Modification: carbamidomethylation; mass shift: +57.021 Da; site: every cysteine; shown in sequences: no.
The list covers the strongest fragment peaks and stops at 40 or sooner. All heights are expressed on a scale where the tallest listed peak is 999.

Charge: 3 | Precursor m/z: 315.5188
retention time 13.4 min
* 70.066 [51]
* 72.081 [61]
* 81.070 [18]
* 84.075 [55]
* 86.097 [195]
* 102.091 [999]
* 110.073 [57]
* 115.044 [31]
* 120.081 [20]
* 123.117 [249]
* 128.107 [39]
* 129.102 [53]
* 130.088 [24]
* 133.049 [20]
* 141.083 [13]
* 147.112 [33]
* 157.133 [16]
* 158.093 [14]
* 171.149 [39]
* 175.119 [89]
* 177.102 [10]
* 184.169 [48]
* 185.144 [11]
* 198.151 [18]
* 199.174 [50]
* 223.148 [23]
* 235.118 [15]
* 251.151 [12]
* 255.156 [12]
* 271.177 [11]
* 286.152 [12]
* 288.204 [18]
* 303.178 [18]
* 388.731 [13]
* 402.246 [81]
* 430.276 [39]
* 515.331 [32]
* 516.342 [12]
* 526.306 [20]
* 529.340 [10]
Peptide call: APHLTHLR
Chance of being right: 0.99
Modifications: none | Molecular formula: C42H69N15O10 | Theoretical neutral mass: 943.5352 Da | Intensity explained: 18%
Fragment annotation: 86.097: immonium L/I; 175.119: y1; 110.073: immonium H; 70.066: immonium P; 526.306: y4; 288.204: y2; 158.093: y1-NH3; 388.731: y6++; 271.177: y2-NH3

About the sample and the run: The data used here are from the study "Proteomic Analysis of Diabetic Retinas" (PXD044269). organism=Mus musculus. Sample details: strain: C57BL/6J; material: retina; extract: global proteome (no glycan enrichment). The peptides come from proteins digested with trypsin. The peptides were measured on LTQ Orbitrap Velos.